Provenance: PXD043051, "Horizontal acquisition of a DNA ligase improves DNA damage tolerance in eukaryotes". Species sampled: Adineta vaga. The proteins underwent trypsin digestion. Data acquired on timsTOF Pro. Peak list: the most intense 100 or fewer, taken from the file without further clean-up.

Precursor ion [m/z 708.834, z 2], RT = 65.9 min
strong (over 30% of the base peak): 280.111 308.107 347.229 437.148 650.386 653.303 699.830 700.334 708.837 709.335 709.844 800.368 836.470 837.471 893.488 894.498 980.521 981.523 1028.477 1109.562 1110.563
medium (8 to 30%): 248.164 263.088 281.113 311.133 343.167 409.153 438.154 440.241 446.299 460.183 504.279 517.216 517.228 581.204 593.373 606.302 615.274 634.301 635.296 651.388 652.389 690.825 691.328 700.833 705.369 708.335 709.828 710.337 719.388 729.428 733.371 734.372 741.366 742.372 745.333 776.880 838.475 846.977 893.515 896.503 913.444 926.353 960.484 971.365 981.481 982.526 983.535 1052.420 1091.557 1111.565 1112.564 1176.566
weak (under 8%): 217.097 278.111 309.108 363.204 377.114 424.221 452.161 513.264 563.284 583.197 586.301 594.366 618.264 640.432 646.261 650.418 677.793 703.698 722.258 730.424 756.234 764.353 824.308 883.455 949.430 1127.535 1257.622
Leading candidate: C(cam)FESGWGFVVTK (near certain, 99%)
Molecular formula: C66H93N15O18S
Monoisotopic mass: 1415.6544 Da
Explained intensity: 63%
Bond coverage: 9 of 11
Precursor neutral mass: 1415.653 Da
Stretches of unproven order: C1-F2, T11-K12
Interpreted peaks:
m/z 980.52: y9
m/z 280.11: a2
m/z 650.39: y6
m/z 1109.56: y10
m/z 981.52: y9 13C
m/z 1110.56: y10 13C
m/z 700.33: precursor-17^2
m/z 437.15: b3
m/z 708.84: precursor^2
m/z 893.49: y8
m/z 699.83: precursor-18^2
m/z 347.23: y3
m/z 836.47: y7
m/z 709.34: precursor^2 13C
m/z 894.50: y8 13C
m/z 308.11: b2
m/z 982.53: y9 13C2
m/z 1091.56: y10-18
m/z 700.83: precursor-17^2 13C
m/z 651.39: y6 13C
m/z 438.15: b3 13C
m/z 248.16: y2
m/z 971.37: b8
m/z 1111.57: y10 13C2
m/z 446.30: y4
m/z 281.11: a2 13C
m/z 581.20: b5
m/z 593.37: y5
m/z 1052.42: b9-18
m/z 409.15: a3
m/z 652.39: y6 13C2
m/z 983.54: y9 13C3
m/z 460.18: ESGW internal
m/z 1112.56: y10 13C3
m/z 309.11: b2 13C
m/z 824.31: b7